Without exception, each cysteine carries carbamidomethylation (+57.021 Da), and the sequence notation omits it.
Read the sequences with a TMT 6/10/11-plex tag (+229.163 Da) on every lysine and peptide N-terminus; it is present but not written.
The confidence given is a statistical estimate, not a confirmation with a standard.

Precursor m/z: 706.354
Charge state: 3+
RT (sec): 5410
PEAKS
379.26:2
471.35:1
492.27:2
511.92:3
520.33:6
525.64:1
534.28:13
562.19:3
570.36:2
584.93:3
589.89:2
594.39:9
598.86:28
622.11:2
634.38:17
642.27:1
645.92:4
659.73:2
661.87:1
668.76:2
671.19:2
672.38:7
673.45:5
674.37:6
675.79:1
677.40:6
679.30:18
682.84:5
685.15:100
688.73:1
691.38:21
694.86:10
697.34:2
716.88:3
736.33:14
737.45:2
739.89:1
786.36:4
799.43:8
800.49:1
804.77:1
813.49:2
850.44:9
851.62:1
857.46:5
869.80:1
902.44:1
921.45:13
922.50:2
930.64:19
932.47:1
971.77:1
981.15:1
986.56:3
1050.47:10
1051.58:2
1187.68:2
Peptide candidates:
1. QLVDNMHEANPM(ox)LGFR, 0.99
Mods: oxidation on M12 | Share of listed intensity explained: 70% | Backbone bonds with an ion: 9 of 15 | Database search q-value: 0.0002 | Source protein: Pyruvate, phosphate dikinase (PPDK, A0SNX6) | Location: 645-660 | Neutral mass: 2116.040 Da
Peak annotations: 685.15 = b(4), 598.86 = b(8)++, 691.38 = b(10)++, 930.64 = b(6), 634.38 = b(9)++, 736.33 = y(6), 921.45 = y(8), 534.28 = b(7)++, 1050.47 = y(9), 850.44 = y(7), 594.39 = y(10)++, 799.43 = b(5), 716.88 = y(12)++, 570.36 = b(3), 737.45 = y(6) iso1, 922.50 = y(8) iso1, 813.49 = b(12)++, 1187.68 = y(10), 1051.58 = y(9) iso1, 800.49 = b(5) iso1, 851.62 = y(7) iso1

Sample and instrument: In terms of species, the sample is from Paratrimastix pyriformis. Conditions of this sample: material: cells; tmt channels: differential centrifugation subcellular fractions (LOPIT). The proteins underwent trypsin digestion. Which instrument and fragmentation? Orbitrap Fusion and CID. The fragment scans are low resolution (about ±0.5 m/z).